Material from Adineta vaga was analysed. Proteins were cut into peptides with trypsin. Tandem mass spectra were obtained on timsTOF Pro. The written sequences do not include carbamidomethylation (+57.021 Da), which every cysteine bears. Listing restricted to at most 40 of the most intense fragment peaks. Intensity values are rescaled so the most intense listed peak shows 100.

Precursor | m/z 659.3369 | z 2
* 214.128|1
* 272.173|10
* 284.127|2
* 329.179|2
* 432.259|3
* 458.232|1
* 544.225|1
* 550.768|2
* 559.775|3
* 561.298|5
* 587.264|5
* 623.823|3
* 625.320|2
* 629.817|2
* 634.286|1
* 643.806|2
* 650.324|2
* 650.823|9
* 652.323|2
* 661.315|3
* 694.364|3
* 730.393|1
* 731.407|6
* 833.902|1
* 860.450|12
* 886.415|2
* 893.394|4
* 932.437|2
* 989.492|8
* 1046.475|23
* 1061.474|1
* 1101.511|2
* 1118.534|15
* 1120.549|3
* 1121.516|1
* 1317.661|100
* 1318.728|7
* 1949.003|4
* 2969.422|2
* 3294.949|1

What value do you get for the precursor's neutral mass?
A neutral mass of 1316.659 Da follows from (m/z − 1.00728) × 2.

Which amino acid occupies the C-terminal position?
Arginine, R.

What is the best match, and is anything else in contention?
AKEEEAVEKER
P(correct): 99%
Close rivals: none in contention

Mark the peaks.
329.179: b3; 432.259: y3; 458.232: b4; 550.768: y9-H2O(2+); 559.775: y9(2+); 561.298: y4; 587.264: b5; 623.823: y10(2+); 650.324: prec-H2O(2+); 650.823: prec-NH3(2+); 731.407: y6; 860.450: y7; 886.415: b8; 989.492: y8; 1101.511: y9-NH3; 1118.534: y9; 1317.661: prec

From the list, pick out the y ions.
y3, y4, y6, y7, y8, y9 and y10.